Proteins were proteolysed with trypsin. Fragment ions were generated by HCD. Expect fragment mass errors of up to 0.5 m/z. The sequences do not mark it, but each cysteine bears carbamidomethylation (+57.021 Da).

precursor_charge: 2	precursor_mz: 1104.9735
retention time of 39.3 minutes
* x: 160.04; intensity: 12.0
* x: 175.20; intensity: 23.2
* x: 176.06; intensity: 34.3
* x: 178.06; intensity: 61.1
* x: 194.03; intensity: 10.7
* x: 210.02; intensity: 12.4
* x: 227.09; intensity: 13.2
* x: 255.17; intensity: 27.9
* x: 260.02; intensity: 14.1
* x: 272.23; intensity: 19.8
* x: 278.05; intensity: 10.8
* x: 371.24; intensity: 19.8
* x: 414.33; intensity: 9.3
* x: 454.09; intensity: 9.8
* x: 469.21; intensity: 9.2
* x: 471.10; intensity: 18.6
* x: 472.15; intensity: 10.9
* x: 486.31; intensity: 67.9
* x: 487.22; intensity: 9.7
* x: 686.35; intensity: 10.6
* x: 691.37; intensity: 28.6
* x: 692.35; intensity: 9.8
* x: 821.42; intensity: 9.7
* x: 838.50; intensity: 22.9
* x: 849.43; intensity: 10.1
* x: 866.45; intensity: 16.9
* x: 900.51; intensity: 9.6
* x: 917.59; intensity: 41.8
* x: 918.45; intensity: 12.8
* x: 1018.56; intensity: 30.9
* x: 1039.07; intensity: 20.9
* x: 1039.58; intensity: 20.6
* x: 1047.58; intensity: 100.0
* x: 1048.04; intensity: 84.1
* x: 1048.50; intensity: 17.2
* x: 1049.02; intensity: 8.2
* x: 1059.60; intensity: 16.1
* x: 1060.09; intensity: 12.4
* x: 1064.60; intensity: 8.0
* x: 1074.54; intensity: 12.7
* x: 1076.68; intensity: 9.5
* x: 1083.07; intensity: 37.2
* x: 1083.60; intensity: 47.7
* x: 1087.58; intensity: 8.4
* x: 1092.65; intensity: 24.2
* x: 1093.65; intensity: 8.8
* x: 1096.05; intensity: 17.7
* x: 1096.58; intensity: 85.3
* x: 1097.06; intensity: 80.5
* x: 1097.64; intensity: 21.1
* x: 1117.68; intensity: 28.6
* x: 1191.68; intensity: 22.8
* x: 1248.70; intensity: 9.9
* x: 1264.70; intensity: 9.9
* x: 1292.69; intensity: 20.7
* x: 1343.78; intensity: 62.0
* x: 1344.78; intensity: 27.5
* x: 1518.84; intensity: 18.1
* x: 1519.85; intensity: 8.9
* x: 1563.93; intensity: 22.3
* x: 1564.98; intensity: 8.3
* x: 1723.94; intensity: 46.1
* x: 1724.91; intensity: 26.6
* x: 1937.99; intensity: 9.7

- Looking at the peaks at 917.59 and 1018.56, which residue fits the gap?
  Observed difference: 100.97. Matching residue: threonine (T). Residue mass: 101.05.

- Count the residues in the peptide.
  Its length is 18 residues.

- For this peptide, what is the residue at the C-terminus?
  Arginine, i.e. R.

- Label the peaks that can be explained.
  175.20: y1 | 691.37: y5 | 917.59: y7 | 1018.56: y8 | 1117.68: y9 | 1343.78: y11 | 1563.93: y13 | 1723.94: y14 | 1937.99: y16 | 1047.58: y17^2+ | 272.23: b2 | 371.24: b3 | 486.31: b4 | 866.45: b7 | 1092.65: b9 | 1191.68: b10 | 1292.69: b11 | 1518.84: b13 | 900.51: y7-NH3 | 255.17: b2-NH3 | 469.21: b4-NH3 | 686.35: b6-NH3 | 849.43: b7-NH3 | 1074.54: b9-H2O | 838.50: a7 | 1064.60: a9 | 1264.70: a11 | 1096.05: parent-H2O^2+ | 487.22: b4 isotope | 692.35: y5 isotope | 918.45: y7 isotope | 1093.65: b9 isotope | 1344.78: y11 isotope | 1519.85: b13 isotope | 1564.98: y13 isotope | 1724.91: y14 isotope

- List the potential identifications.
  DRVDCGYPEVTPEQCNNR, firm, 99%